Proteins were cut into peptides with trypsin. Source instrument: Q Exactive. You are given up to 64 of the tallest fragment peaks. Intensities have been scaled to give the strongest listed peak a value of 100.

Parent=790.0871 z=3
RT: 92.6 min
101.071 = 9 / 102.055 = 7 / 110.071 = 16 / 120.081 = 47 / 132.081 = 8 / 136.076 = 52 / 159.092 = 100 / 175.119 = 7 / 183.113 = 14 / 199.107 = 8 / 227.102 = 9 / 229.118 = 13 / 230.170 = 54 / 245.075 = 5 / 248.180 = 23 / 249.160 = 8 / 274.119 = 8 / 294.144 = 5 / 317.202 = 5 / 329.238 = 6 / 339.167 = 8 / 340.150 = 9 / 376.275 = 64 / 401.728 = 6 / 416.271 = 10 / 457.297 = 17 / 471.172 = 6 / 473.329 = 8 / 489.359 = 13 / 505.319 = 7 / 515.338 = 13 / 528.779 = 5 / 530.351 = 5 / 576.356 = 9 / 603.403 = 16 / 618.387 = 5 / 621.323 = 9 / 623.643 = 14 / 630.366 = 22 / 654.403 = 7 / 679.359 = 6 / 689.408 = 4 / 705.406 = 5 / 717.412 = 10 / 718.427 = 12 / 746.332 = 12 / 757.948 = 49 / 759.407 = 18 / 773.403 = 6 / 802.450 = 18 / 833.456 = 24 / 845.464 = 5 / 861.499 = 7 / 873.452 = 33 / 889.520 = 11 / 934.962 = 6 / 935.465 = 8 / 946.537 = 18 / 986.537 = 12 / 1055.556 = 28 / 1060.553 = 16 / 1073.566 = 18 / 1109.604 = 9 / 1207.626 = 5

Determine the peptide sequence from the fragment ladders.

A precursor at m/z 790.0871 with charge 3+ means a neutral mass of 2367.239 Da.

y series, reading in from the C-terminus, initial value water plus a proton (19.018):
y1 376.275: +357.257 = K(+229.16)
y2 489.359: +113.084 = L/I
y3 603.403: +114.044 = N
y4 718.427: +115.024 = D
y5 833.456: +115.029 = D
y6 946.537: +113.081 = L/I
y7 1109.604: +163.067 = Y
Step from the last y ion to MH+: 1258.64 = a gap, left open

b ladder (N-terminus first), start = proton (1.007):
b1 317.202: +316.195 = S with the terminal +229.16
b2 416.271: +99.069 = V
b3 515.338: +99.067 = V
b4 630.366: +115.028 = D
b5 759.407: +129.041 = E
b6 873.452: +114.045 = N
b7 986.537: +113.085 = L/I
b8 1073.566: +87.029 = S

From b 1073.566, y 1109.604 and the neutral mass: 186.08 = W

The peptide assignment is (tmt)-SVVDENLSWYLDDNIK(tmt), for which the calculated mass is 2367.236 Da. These steps cannot tell L from I.

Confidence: very strong
Marked peaks:
y1 +K(tmt)	376.275
y2 +I	489.359
y3 +N	603.403
y4 +D	718.427
y5 +D	833.456
y6 +L	946.537
y7 +Y	1109.604
b1 +(tmt)-S	317.202
b2 +V	416.271
b3 +V	515.338
b4 +D	630.366
b5 +E	759.407
b6 +N	873.452
b7 +L	986.537
b8 +S	1073.566
b8-H2O	1055.556
int. LD	229.118
int. DE	245.075
int. SW	274.119
E immonium	102.055
Y immonium	136.076
W immonium	159.092
whole tag	230.170